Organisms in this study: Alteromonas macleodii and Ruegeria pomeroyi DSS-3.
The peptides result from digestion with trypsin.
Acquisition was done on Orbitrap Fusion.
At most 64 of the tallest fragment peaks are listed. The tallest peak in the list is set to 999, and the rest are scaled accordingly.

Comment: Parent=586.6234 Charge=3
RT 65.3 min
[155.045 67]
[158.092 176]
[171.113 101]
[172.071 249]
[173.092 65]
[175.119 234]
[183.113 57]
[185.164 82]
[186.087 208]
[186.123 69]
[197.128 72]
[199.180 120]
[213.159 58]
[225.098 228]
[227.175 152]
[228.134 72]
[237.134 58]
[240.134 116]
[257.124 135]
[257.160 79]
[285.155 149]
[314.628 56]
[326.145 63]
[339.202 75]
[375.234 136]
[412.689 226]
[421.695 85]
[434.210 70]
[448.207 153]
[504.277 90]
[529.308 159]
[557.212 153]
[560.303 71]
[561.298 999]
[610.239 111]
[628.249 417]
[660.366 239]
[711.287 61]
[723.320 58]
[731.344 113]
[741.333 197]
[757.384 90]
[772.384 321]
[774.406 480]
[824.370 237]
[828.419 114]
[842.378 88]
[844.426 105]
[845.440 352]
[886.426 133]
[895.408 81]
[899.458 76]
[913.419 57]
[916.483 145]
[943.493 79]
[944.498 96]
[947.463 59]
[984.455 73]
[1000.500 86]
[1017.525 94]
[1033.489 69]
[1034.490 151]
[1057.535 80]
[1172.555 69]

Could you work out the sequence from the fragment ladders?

With m/z 586.6234 and charge 3+, the precursor has a neutral mass of 1756.848 Da.

From a start of water plus a proton (19.018), the y ions read from the C-terminal end:
y1 175.119: +156.101 = R
y3 375.234: +200.115 = tentatively L/I + S, or T + V, order unknown
y4 504.277: +129.043 = E
y5 561.298: +57.021 = G
y6 660.366: +99.068 = V
y7 774.406: +114.040 = N
y8 845.440: +71.034 = A
y9 916.483: +71.043 = A
y10 1017.525: +101.042 = T
Taking the last y ion from MH+ leaves 740.33 = a stretch of undetermined residues

We read the b series from the N-terminus, starting from a proton (1.007):
b2 225.098: +224.091 = tentatively H + S, order unknown
b3 326.145: +101.047 = T
b5 557.212: +231.067 = tentatively A + C(+57.02), order unknown
b6 628.249: +71.037 = A
b7 741.333: +113.084 = L/I
b8 842.378: +101.045 = T
b9 913.419: +71.041 = A
b10 984.455: +71.036 = A

The steps fix {224.091}T{231.067}ALTAANVGE{200.115}R, where a mass stands for residues that they leave open. L = Leu or Ile.

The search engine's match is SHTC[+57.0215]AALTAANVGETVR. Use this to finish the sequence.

SH weighs 224.091, for the gap of 224.091.
C[+57.0215]A weighs 231.068, for the gap of 231.067.
TV weighs 200.116, for the gap of 200.115.
Calculated mass 1756.853 Da; observed 1756.848 Da.

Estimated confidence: 99%
Peak labels: 175.12 y1, 375.23 y3, 504.28 y4, 561.30 y5, 660.37 y6, 774.41 y7, 845.44 y8, 916.48 y9, 1017.53 y10, 225.10 b2, 326.15 b3, 557.21 b5, 628.25 b6, 314.63 b6 2+, 741.33 b7, 842.38 b8, 421.70 b8 2+, 913.42 b9, 984.46 b10, 158.09 y1-NH3, 257.16 y2-NH3, 757.38 y7-NH3, 828.42 y8-NH3, 899.46 y9-NH3, 1000.50 y10-NH3, 610.24 b6-H2O, 723.32 b7-H2O, 824.37 b8-H2O, 412.69 b8-H2O 2+, 895.41 b9-H2O, 448.21 b9-H2O 2+, 173.09 internal TA, 186.09 internal AN, 257.12 internal AAN, 285.16 internal ANV